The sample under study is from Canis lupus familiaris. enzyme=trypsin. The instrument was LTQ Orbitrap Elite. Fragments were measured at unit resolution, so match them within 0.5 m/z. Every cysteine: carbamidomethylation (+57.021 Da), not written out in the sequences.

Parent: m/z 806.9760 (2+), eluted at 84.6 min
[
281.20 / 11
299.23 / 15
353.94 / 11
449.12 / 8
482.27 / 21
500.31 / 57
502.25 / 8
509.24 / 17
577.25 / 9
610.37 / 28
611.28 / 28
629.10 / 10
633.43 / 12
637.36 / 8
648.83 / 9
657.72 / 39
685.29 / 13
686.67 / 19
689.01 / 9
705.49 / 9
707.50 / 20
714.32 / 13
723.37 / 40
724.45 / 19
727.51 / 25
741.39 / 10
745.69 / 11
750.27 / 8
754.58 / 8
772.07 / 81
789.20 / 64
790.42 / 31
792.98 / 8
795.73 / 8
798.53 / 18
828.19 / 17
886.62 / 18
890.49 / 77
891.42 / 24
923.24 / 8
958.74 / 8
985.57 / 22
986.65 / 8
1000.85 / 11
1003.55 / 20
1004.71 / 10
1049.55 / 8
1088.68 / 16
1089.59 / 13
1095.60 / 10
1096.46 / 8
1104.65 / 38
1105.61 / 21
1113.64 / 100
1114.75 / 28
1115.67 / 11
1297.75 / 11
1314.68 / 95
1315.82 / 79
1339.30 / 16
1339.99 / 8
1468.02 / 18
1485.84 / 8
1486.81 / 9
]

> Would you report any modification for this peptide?
Modifications to report: none.

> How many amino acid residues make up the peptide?
Peptide length = 14 residues.

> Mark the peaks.
m/z 281.20: b3-18
m/z 299.23: b3
m/z 482.27: y4-18
m/z 500.31: y4
m/z 502.25: y8^2
m/z 509.24: b5
m/z 610.37: b6
m/z 657.72: y11^2
m/z 705.49: b7-18
m/z 714.32: y12^2
m/z 723.37: b7
m/z 724.45: b7 13C
m/z 727.51: y6
m/z 886.62: b8
m/z 890.49: y7
m/z 891.42: y7 13C
m/z 985.57: b9
m/z 986.65: b9 13C
m/z 1003.55: y8
m/z 1004.71: y8 13C
m/z 1095.60: b10-18
m/z 1096.46: b10-18 13C
m/z 1104.65: y9
m/z 1105.61: y9 13C
m/z 1113.64: b10
m/z 1114.75: b10 13C
m/z 1297.75: y11-17
m/z 1314.68: y11
m/z 1315.82: y11 13C

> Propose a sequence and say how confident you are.
KGIPLTIYVQPQQK (99%)

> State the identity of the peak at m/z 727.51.
mz=727.51; ion=y6; description=the last 6 residues (VQPQQK), charge 1+

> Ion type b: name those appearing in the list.
b3, b5, b6, b7, b8, b9 and b10.